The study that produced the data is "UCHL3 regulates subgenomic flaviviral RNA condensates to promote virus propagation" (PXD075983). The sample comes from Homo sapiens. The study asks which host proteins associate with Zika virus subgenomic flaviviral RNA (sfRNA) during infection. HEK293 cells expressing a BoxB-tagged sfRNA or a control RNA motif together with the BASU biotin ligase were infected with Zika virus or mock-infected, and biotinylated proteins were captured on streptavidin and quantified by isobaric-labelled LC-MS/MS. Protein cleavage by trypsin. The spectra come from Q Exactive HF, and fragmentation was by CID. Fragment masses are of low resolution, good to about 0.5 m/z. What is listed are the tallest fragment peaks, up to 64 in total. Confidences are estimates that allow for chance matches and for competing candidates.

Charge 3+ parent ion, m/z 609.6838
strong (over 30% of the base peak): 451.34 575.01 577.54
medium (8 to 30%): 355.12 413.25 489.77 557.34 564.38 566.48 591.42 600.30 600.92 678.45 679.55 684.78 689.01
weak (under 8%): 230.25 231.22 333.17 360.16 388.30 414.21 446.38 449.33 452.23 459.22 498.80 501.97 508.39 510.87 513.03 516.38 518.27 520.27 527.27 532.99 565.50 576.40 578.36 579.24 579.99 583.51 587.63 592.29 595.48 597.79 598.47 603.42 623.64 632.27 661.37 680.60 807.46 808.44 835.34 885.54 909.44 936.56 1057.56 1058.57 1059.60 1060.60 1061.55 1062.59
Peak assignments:
451.34,y1 +K[TMTpro]
564.38,y2 +L
678.45,y3 +N
807.46,y4 +E
936.56,y5 +E
684.78,y6 2+ +K[TMTpro]
231.22,b2 +TE
360.16,b3 +E
459.22,b4 +V
446.38,b5 2+ +K[TMTpro]
510.87,b6 2+ +E
575.01,b7 2+ +E
689.01,b9 2+ +NL
661.37,y3-NH3
566.48,b7-H2O 2+
452.23,y1 13C
565.50,y2 13C
679.55,y3 13C
Proposed sequence: TEEVK[TMTpro]EENLK[TMTpro]
Posterior probability: 99%
Mods: a TMTpro tag on K5 and a TMTpro tag on K10
Formula: C67[13C]14H137N15[15N]4O27
Mass error: +0.7 ppm
Cleavages seen: 8 of 9
Species: Homo sapiens
Precursor neutral mass: 1826.030 Da
Residues whose order the peaks leave open: T1-E2